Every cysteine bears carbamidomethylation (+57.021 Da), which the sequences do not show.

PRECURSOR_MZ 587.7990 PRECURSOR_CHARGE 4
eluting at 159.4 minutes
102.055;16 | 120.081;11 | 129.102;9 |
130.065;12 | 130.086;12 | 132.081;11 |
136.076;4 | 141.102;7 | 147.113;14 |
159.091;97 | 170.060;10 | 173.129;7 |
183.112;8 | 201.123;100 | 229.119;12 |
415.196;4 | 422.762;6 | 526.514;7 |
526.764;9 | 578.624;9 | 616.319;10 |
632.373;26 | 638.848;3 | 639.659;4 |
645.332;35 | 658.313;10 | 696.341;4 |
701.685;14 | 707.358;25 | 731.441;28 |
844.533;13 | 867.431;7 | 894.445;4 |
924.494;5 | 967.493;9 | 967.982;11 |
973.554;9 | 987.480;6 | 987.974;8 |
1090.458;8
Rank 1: DLWSLGREN[Deamidated]SSEELVSRLEK
Probability correct: 99%
Modifications: deamidation on N9 | Chemical formula: C100H162N28O37 | Intensity explained: 74% | Source protein: ATP-binding cassette sub-family C member 6 (ABCC6, O95255) | Residues: 235-254 | Taxon: Homo sapiens | Residues whose order the peaks leave open: D1-L2, G6-E8, S10-E12, S16-E19
Peaks accounted for: 102.055 imm. E | 129.102 y1-H2O+ | 130.086 y1-NH3+ | 147.113 y1+ | 159.091 imm. W | 201.123 a2+ | 229.119 b2+ | 415.196 b3+ | 422.762 y7++ | 578.624 y15+++ | 616.319 y16+++ | 632.373 y5+ | 638.848 y11++ | 645.332 y17+++ | 696.341 y12++ | 707.358 y18+++ | 731.441 y6+ | 844.533 y7+ | 867.431 y15++ | 967.493 y17++ | 973.554 y8+

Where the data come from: Taxonomy: Homo sapiens. The sample: method: Q Exactive, LC-MS/MS. Proteins were proteolysed with trypsin. The data were collected using HCD fragmentation.